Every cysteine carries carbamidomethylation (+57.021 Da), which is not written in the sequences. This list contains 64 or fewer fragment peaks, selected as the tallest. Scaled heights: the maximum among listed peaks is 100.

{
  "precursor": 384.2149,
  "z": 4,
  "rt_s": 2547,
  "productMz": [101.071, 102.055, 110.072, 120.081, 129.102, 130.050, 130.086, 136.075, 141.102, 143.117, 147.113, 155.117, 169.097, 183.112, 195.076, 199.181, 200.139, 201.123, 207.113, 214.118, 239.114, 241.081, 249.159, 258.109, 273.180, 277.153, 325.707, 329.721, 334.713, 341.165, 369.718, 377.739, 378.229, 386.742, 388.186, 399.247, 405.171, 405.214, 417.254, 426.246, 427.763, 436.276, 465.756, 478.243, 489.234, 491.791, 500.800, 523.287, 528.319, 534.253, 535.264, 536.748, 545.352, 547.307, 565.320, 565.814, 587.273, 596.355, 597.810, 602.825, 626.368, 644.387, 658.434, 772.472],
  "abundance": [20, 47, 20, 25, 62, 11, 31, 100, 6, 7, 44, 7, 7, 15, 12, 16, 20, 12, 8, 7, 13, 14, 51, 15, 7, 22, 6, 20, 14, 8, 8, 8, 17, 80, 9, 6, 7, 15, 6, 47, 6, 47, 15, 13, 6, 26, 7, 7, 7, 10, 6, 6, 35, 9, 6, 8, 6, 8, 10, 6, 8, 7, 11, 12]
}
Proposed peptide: YLQEEVNINRKK [secure, 99%]
Elemental formula: C67H112N20O21
Share of listed intensity explained: 64%
Bond coverage: 8 of 11
Protein: Septin-9 (SEPTIN9, Q9UHD8)
Protein positions: 390-401
Species: Homo sapiens
Precursor neutral mass: 1532.830 Da
Marked peaks:
m/z 136.075: imm(Y)
m/z 386.742: y6++
m/z 129.102: y1-H2O
m/z 249.159: a2
m/z 102.055: imm(E)
m/z 436.276: y7++
m/z 147.113: y1
m/z 545.352: y4
m/z 130.086: y1-NH3
m/z 491.791: y8-H2O++
m/z 277.153: b2
m/z 329.721: y5++
m/z 101.071: imm(Q)
m/z 378.229: y6-NH3++
m/z 405.214: b3
m/z 258.109: int(QE)
m/z 772.472: y6
m/z 658.434: y5
m/z 534.253: b4
m/z 388.186: b3-NH3
m/z 273.180: y4++
m/z 500.800: y8++
m/z 528.319: y4-NH3
m/z 214.118: int(VN)
m/z 565.320: y9++
m/z 399.247: int(NRK)
m/z 427.763: y7-NH3++

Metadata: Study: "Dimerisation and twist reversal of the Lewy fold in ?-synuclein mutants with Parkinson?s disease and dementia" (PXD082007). Sample origin: Homo sapiens. Sample details: material: brain; extract: sarkosyl-insoluble fraction; method: label-free LC-MS/MS, Q Exactive Plus. Proteolytic enzyme: trypsin. Peptides were fragmented with HCD.